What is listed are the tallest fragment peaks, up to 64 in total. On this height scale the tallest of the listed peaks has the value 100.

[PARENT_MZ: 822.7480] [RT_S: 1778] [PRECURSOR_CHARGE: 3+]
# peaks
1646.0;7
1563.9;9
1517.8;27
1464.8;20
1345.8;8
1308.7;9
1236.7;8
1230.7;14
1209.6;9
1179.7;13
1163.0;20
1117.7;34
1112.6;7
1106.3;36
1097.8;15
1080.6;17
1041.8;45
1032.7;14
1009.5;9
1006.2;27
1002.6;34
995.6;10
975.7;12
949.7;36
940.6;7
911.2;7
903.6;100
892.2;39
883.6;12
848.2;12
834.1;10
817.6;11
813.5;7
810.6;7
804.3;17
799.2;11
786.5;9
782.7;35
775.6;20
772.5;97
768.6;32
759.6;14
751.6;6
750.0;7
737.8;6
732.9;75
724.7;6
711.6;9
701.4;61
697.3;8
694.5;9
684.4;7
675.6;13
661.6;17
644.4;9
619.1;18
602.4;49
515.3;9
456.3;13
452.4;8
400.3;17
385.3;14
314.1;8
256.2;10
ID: AALEAIDHKGDDLDVMAVSDRPK
Probability correct: 0.99
Other contenders: none in contention
Molecular formula: C104H172N30O37S
Theoretical neutral mass: 2465.2220 Da
Intensity explained: 78%
Backbone bonds with an ion: 18 of 22
Observed mass: 2465.222 Da
Annotation: 400.3 (y3), 515.3 (y4), 602.4 (y5), 701.4 (y6), 772.5 (y7), 903.6 (y8), 452.4 (y8^2), 1002.6 (y9), 1117.7 (y10), 1230.7 (y11), 1345.8 (y12), 1517.8 (y14), 759.6 (y14^2), 1646.0 (y15), 892.2 (y16^2), 1006.2 (y18^2), 1041.8 (y19^2), 1106.3 (y20^2), 737.8 (y20^3), 1163.0 (y21^2), 775.6 (y21^3), 799.2 (y22^3), 256.2 (b3), 385.3 (b4), 456.3 (b5), 684.4 (b7), 1236.7 (b12), 619.1 (b12^2), 675.6 (b13^2), 1464.8 (b14), 732.9 (b14^2), 1563.9 (b15), 782.7 (b15^2), 848.2 (b16^2), 883.6 (b17^2), 940.6 (y17-H2O^2), 1032.7 (y19-H2O^2), 949.7 (y17^2 or b9)

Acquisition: Sample details: run type: fraction series; organism: Candidatus Nanohaloarchaeum antarcticus with Halorubrum lacusprofundi (enrichment co-culture); material: cells (whole cell protein extract); extract: SDS-PAGE gel slice, in-gel trypsin digest; fraction: gel slice 175-315 kDa. Proteolysis was carried out with trypsin. Recorded on Orbitrap Fusion Lumos. Low-resolution MS/MS; allow 0.5 m/z on fragment masses.